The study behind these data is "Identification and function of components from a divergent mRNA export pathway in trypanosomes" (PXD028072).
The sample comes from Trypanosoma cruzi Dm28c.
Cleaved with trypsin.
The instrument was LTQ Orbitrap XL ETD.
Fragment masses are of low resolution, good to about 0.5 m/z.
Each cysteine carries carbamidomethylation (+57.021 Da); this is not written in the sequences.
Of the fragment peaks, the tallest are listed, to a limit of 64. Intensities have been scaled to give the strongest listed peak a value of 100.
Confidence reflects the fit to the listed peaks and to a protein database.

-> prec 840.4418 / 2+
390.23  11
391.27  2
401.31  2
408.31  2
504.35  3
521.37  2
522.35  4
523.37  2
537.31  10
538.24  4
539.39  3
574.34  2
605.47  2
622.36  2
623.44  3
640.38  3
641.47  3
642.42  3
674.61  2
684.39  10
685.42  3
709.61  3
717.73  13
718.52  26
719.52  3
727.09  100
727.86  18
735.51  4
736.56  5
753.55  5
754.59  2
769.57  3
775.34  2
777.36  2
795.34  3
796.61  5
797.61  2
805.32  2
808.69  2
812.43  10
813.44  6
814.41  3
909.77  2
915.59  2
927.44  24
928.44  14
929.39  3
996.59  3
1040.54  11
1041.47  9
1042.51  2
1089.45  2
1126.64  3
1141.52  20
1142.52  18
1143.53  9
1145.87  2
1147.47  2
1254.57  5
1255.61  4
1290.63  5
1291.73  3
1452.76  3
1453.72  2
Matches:
1. LNPTLTLDQFFSQR, probability 99%
Calculated mass: 1678.8679 Da; Matched intensity: 71%; Bonds covered: 9 of 13; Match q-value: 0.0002; From protein: Uncharacterized protein (C4B63_18g252, A0A2V2VJS5); Location: 161-174; Observed mass: 1678.869 Da; Order taken from the database: L1-N2, P3-T4, S12-R14
Explained peaks: 390.23 (y3), 391.27 (y3 isotope), 408.31 (b4-H2O), 521.37 (b5-H2O), 522.35 (b5-NH3), 537.31 (y4), 538.24 (y4 isotope), 622.36 (b6-H2O), 623.44 (b6-NH3), 640.38 (b6), 684.39 (y5), 685.42 (y5 isotope), 727.09 (y12 2+), 735.51 (b7-H2O), 736.56 (b7-NH3), 753.55 (b7), 754.59 (b7 isotope), 795.34 (y6-NH3), 812.43 (y6), 813.44 (y6 isotope), 927.44 (y7), 928.44 (y7 isotope), 996.59 (b9), 1040.54 (y8), 1041.47 (y8 isotope), 1126.64 (b10-NH3), 1141.52 (y9), 1142.52 (y9 isotope), 1254.57 (y10), 1255.61 (y10 isotope), 1290.63 (b11), 1291.73 (b11 isotope), 1452.76 (y12), 1453.72 (y12 isotope)